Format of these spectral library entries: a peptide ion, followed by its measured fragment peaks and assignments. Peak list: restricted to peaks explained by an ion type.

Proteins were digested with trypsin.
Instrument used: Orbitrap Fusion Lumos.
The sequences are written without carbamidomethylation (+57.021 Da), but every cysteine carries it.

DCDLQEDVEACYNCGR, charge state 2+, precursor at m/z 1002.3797
101.070 / 2 (imm. Q); 112.087 / 2 (imm. R-17); 133.042 / 2 (imm. C(cam)); 158.092 / 3 (y1-17); 175.119 / 7 (y1); 201.123 / 7 (internal DL-28); 229.118 / 6 (internal DL); 232.075 / 2 (internal AC);
232.140 / 10 (y2); 242.149 / 4 (internal LQ); 248.070 / 6 (a2); 258.107 / 5 (internal QE); 276.064 / 37 (b2); 355.124 / 4 (internal QED-18); 357.175 / 5 (internal DLQ); 373.081 / 3 (b3-18);
373.135 / 6 (internal QED); 375.140 / 6 (y3-17); 389.147 / 4 (internal CDL); 391.091 / 100 (b3); 392.170 / 10 (y3); 415.183 / 1 (internal DVEA); 438.144 / 2 (internal CYN); 476.180 / 11 (a4);
486.220 / 3 (internal DLQE); 489.185 / 6 (y4-17); 504.176 / 14 (b4); 506.214 / 17 (y4); 632.233 / 5 (b5); 652.252 / 3 (y5-17); 669.277 / 22 (y5); 741.790 / 3 (y12-18^2);
743.261 / 3 (b6-18); 761.277 / 4 (b6); 812.283 / 5 (y6-17); 829.307 / 39 (y6); 876.309 / 2 (b7); 883.321 / 4 (y7-17); 900.341 / 66 (y7); 1011.367 / 9 (y8-18);
1029.385 / 84 (y8); 1111.420 / 2 (y9-17); 1128.450 / 47 (y9); 1225.469 / 2 (y10-18); 1226.454 / 4 (y10-17); 1243.482 / 54 (y10); 1372.521 / 61 (y11); 1482.574 / 5 (y12-18);
1483.552 / 10 (y12-17); 1500.578 / 25 (y12); 1613.652 / 4 (y13); 1728.683 / 2 (y14)
Reliability: 0.99

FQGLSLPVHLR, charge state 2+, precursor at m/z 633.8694
110.071 / 1 (imm. H); 120.081 / 40 (imm. F); 175.118 / 5 (y1); 186.088 / 4 (internal QG); 251.148 / 1 (internal HL); 259.107 / 11 (b2-17); 276.134 / 29 (b2); 288.203 / 3 (y2);
316.130 / 2 (b3-17); 333.155 / 23 (b3); 408.234 / 3 (y3-17); 425.262 / 5 (y3); 515.262 / 1 (b5-18); 560.334 / 1 (y10^2); 934.576 / 10 (y8); 991.602 / 100 (y9);
1101.649 / 9 (y10-18); 1119.671 / 1 (y10)
Reliability: 0.99